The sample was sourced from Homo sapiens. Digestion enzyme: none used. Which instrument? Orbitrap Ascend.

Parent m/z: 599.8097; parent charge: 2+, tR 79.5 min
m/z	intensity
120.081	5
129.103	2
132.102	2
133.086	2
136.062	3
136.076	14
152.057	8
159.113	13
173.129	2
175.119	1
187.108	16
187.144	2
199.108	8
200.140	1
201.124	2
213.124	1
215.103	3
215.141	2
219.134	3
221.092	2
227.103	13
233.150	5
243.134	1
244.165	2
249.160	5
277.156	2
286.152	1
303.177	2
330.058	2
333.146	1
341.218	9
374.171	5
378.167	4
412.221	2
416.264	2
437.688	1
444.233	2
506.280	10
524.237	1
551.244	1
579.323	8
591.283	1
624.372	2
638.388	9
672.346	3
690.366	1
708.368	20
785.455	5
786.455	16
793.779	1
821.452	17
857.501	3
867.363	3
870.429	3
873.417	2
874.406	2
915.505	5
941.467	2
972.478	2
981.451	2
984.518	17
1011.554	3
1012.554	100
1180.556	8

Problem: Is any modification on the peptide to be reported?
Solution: Modifications to report: none.

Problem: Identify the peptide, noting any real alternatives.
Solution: {"DVYLEYIQR": "very strong, 99%"}

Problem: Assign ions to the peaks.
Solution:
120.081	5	n/a
129.103	2	n/a
132.102	2	n/a
133.086	2	n/a
136.062	3	n/a
136.076	14	Imm-Y
152.057	8	n/a
159.113	13	n/a
173.129	2	n/a
175.119	1	y1
187.108	16	a2
187.144	2	n/a
199.108	8	n/a
200.140	1	n/a
201.124	2	n/a
213.124	1	n/a
215.103	3	b2
215.141	2	n/a
219.134	3	n/a
221.092	2	n/a
227.103	13	n/a
233.150	5	n/a
243.134	1	n/a
244.165	2	n/a
249.160	5	n/a
277.156	2	n/a
286.152	1	y2-NH3
303.177	2	y2
330.058	2	n/a
333.146	1	n/a
341.218	9	n/a
374.171	5	n/a
378.167	4	b3
412.221	2	n/a
416.264	2	y3
437.688	1	n/a
444.233	2	n/a
506.280	10	n/a
524.237	1	n/a
551.244	1	n/a
579.323	8	y4
591.283	1	n/a
624.372	2	n/a
638.388	9	n/a
672.346	3	n/a
690.366	1	n/a
708.368	20	y5
785.455	5	n/a
786.455	16	n/a
793.779	1	n/a
821.452	17	y6
857.501	3	n/a
867.363	3	n/a
870.429	3	n/a
873.417	2	n/a
874.406	2	n/a
915.505	5	n/a
941.467	2	n/a
972.478	2	n/a
981.451	2	n/a
984.518	17	y7
1011.554	3	n/a
1012.554	100	n/a
1180.556	8	n/a

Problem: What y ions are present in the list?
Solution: y1, y2, y3, y4, y5, y6 and y7.

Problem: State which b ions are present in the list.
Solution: b2 and b3.

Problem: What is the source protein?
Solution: Small ribosomal subunit protein uS10m (MRPS10, P82664), residues 154 to 162.